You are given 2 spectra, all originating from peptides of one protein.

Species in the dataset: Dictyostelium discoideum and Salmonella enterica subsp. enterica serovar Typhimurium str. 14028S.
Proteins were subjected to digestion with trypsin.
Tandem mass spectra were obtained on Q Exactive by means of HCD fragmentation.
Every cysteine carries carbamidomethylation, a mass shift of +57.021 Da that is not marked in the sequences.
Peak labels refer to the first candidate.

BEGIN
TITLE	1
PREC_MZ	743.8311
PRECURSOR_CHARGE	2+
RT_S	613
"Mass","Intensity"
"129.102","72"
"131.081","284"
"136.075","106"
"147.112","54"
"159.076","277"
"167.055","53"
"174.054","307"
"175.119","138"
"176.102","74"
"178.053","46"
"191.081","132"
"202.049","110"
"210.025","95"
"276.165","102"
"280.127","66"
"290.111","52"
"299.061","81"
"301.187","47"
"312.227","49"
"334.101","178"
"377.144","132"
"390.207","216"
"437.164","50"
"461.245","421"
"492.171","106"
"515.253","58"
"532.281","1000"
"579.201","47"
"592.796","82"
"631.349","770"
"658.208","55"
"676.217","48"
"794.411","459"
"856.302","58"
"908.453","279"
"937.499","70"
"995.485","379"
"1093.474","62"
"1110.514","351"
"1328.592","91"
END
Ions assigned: 131.081 a2, 136.075 imm Y, 159.076 b2, 175.119 y1, 276.165 y2, 290.111 internal-AW[Dioxidation], 334.101 internal-W[Dioxidation]D, 377.144 b3, 390.207 y3, 461.245 y4, 492.171 b4, 515.253 y5-NH3, 532.281 y5, 579.201 b5, 631.349 y6, 676.217 b6-NH3, 794.411 y7, 856.302 b7, 908.453 y8, 995.485 y9, 1110.514 y10, 1328.592 y11
Suggested sequence: SAW[Dioxidation]DSNYVAANTR - good, 90%

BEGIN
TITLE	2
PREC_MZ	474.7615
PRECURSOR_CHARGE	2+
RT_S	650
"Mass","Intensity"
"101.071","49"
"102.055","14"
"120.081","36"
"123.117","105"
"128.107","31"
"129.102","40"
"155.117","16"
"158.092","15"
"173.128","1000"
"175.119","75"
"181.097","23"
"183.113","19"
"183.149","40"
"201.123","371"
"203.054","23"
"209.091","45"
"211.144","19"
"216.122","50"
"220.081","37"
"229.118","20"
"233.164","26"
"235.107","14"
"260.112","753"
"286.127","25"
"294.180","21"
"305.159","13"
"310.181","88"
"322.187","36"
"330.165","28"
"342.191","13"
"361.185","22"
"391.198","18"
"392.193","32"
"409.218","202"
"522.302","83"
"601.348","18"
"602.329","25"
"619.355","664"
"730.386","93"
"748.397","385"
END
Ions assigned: 102.055 imm E, 120.081 imm F, 158.092 y1-NH3, 173.128 a2, 175.119 y1, 183.113 b2-H2O, 183.149 internal-PI-CO, 201.123 b2, 211.144 internal-PI, 229.118 internal-VE, 235.107 internal-SF, 305.159 y2-NH3, 310.181 y5++, 322.187 y2, 330.165 b3, 392.193 y3-NH3, 409.218 y3, 522.302 y4, 601.348 y5-H2O, 602.329 y5-NH3, 619.355 y5, 730.386 y6-H2O, 748.397 y6
Suggested sequence: TVEPISFR - firm, 99%

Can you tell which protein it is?
Coronin-A (corA, P27133, Dictyostelium discoideum).

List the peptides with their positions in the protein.
SAWDSNYVAANTR (32-44), TVEPISFR (338-345).

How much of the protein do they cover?
Covered residues: 21/445 (5%).